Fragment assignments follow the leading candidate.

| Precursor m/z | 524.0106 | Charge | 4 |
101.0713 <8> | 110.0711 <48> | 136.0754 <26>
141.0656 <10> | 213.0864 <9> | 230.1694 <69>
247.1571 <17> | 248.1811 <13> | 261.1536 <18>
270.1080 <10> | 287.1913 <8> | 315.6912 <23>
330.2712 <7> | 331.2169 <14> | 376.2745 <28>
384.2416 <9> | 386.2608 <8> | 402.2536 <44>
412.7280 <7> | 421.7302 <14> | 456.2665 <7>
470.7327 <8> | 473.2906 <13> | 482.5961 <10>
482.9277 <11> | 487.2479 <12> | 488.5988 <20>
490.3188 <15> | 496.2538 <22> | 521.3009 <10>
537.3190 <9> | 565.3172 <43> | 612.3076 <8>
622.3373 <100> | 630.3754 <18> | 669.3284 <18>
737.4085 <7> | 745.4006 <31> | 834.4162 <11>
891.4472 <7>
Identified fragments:
287.1913  b1
384.2416  b2
521.3009  b3
261.1536  b3²⁺
470.7327  b7²⁺
612.3076  y5-CH4SO
669.3284  y6-CH4SO
101.0713  immonium Q
110.0711  immonium H
230.1694  tag ion
Candidate: [+229.1629]-GPHM[+15.9949]QSGLLGHGPQEM[+15.9949]R, probability 0.90
Precursor error: -0.6 ppm; Explained intensity: 26%; Bonds covered: 4 of 16; Source protein: pre-mRNA 3' end processing protein WDR33 (WDR33, A0A8V0ZXY5); Location: 836-852; Protein's organism: Gallus gallus; Neutral mass: 2092.013 Da; Residues the ladder does not order: M4-G7, L8-R17

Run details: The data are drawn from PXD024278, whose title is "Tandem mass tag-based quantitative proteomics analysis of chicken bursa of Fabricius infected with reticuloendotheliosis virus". The analysed material came from Gallus gallus. The digesting enzyme was trypsin. Mass spectrometer: Q Exactive Plus. Fragmentation method: HCD.